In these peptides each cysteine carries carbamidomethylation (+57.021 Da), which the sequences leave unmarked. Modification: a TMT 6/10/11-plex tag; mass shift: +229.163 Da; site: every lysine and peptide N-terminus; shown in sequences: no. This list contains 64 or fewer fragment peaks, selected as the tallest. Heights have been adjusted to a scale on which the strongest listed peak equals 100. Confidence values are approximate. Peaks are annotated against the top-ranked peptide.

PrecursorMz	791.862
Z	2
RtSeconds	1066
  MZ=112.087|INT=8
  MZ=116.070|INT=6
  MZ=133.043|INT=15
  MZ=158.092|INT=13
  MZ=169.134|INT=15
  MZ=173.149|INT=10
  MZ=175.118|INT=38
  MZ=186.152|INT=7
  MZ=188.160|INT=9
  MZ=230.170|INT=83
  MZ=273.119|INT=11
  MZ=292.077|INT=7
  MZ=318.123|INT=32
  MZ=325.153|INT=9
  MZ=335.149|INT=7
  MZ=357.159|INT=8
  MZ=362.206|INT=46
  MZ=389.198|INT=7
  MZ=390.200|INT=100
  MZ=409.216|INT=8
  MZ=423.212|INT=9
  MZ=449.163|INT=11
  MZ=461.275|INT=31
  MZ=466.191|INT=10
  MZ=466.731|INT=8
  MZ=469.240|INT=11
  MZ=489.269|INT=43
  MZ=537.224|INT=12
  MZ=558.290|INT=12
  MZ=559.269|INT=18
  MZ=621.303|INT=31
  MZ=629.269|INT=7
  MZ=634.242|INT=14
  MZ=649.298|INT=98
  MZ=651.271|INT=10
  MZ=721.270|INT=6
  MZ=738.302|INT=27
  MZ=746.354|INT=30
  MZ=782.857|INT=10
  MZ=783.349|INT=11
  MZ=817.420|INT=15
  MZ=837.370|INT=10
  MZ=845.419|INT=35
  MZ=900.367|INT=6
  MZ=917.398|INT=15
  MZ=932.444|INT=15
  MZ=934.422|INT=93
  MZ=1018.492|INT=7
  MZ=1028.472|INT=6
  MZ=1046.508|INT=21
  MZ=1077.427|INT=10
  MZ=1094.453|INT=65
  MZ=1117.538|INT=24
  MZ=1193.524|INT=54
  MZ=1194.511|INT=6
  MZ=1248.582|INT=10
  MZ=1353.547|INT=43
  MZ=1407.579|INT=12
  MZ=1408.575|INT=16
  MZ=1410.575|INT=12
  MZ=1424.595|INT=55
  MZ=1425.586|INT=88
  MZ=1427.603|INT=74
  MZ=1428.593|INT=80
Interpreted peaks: 175.12 is y1+, 335.15 is y2+, 466.19 is y3+, 537.22 is y4+, 651.27 is y5+, 738.30 is y6+, 837.37 is y7+, 934.42 is y8+, 1094.45 is y9+, 1193.52 is y10+, 390.20 is b1+, 489.27 is b2+, 649.30 is b3+, 746.35 is b4+, 845.42 is b5+, 932.44 is b6+, 1046.51 is b7+, 1117.54 is b8+, 1248.58 is b9+, 158.09 is y1-NH3+, 318.12 is y2-NH3+, 449.16 is y3-NH3+, 634.24 is y5-NH3+, 721.27 is y6-NH3+, 917.40 is y8-NH3+, 1077.43 is y9-NH3+, 1028.47 is b7-H2O+, 362.21 is a1+, 461.28 is a2+, 621.30 is a3+, 817.42 is a5+, 782.86 is parent-H2O++, 783.35 is parent-NH3++, 273.12 is SNA internal, 292.08 is MC internal, 357.16 is VCP internal, 469.24 is PVSNA internal, 112.09 is imm(R-NH3), 133.04 is imm(C(cam)), 230.17 is intact tag
Best match: CVCPVSNAMCR
Posterior probability: 99%
PTMs: only the fixed ones
Elemental formula: C59[13C]4H108N19[15N]O19S4
Matched intensity: 68%
Backbone bonds with an ion: 10 of 10
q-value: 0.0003
Source protein: EGF-containing fibulin-like extracellular matrix protein 1 (EFEMP1, Q12805)

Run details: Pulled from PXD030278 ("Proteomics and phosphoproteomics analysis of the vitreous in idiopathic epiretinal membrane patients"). The sample was sourced from Homo sapiens. Sample details: material: vitreous humor. The peptides result from digestion with trypsin. Mass spectrometer Orbitrap Exploris 480, fragmentation HCD.